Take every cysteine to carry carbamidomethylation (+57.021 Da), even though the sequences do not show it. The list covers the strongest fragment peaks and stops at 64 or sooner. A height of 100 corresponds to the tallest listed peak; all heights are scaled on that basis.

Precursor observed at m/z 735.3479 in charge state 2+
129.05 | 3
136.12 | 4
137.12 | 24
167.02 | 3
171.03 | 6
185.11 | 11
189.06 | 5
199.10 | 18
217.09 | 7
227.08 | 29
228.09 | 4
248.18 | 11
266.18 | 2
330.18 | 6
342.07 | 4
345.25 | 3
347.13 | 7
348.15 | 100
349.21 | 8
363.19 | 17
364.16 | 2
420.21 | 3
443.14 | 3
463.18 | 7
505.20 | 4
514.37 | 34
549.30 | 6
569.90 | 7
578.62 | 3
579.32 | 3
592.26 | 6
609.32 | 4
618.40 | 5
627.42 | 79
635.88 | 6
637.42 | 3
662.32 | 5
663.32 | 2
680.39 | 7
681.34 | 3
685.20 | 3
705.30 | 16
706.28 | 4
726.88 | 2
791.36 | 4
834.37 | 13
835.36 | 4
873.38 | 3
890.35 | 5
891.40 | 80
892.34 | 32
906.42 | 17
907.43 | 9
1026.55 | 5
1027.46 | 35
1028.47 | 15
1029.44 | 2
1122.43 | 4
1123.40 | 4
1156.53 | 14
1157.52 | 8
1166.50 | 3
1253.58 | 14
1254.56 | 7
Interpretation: TDPEK(+8.01)GEIEDYR(+10.01) (confidence 0.99)
Mods: a heavy SILAC label on K5 and a heavy SILAC label on R12
Formula: C49[13C]12H94N10[15N]6O25
Share of listed intensity explained: 70%
Taxon: Homo sapiens
Measured neutral mass: 1468.681 Da
Residues whose order the peaks leave open: T1-D2
Assignments: 136.12 -> immonium Y, 167.02 -> y1-H2O+, 185.11 -> y1+, 189.06 -> a2+, 199.10 -> b2-H2O+, 217.09 -> b2+, 330.18 -> y2-H2O+, 348.15 -> y2+, 443.14 -> b4+, 463.18 -> y3+, 514.37 -> y8++, 579.32 -> b5+, 592.26 -> y4+, 627.42 -> y10++, 705.30 -> y5+, 706.28 -> y5+ iso1, 834.37 -> y6+, 835.36 -> y6+ iso1, 873.38 -> y7-H2O+, 891.40 -> y7+, 892.34 -> y7+ iso1, 1027.46 -> y8+, 1028.47 -> y8+ iso1, 1122.43 -> b10+, 1123.40 -> b10+ iso1, 1156.53 -> y9+, 1157.52 -> y9+ iso1, 1253.58 -> y10+, 1254.56 -> y10+ iso1

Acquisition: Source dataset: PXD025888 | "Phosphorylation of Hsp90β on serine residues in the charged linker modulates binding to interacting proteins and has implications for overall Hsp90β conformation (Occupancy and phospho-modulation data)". The sample material stems from Homo sapiens. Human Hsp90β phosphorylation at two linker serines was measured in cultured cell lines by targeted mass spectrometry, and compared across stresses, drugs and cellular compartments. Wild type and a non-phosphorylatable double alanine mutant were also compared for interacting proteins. MS/MS acquired on Orbitrap Fusion. MS2 resolution: low (0.5 m/z tolerance).